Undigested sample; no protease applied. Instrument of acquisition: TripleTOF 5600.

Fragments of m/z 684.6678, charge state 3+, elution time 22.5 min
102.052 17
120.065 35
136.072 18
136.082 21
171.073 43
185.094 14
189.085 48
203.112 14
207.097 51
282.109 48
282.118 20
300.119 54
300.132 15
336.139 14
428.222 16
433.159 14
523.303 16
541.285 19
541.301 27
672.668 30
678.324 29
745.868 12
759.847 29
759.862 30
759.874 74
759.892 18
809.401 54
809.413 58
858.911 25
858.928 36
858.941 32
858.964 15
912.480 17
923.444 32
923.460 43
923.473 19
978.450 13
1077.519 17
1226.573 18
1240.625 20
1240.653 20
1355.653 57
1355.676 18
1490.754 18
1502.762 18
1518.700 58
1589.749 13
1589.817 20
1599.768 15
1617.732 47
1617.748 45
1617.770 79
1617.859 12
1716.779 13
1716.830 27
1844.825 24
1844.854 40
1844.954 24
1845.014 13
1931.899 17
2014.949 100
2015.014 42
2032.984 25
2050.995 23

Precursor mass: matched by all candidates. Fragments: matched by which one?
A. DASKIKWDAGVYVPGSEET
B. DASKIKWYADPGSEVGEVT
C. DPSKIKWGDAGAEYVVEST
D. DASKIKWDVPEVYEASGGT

(C)
Per candidate, the matched b and y ions number 1 for A, 1 for B, 16 for C and 1 for D.

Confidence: almost certain
Annotation:
ion	m/z
y1	120.07
a2	185.09
y2-H2O	189.09
y2	207.10
b3-H2O	282.11
b3	300.12
y3	336.14
b4	428.22
b5	541.30
b13²⁺	678.32
b14²⁺	759.86
b15²⁺	809.40
b16²⁺	858.93
b8	912.48
b17²⁺	923.46
b13	1355.65
b14	1518.70
b15-H2O	1599.77
b15	1617.77
b16	1716.83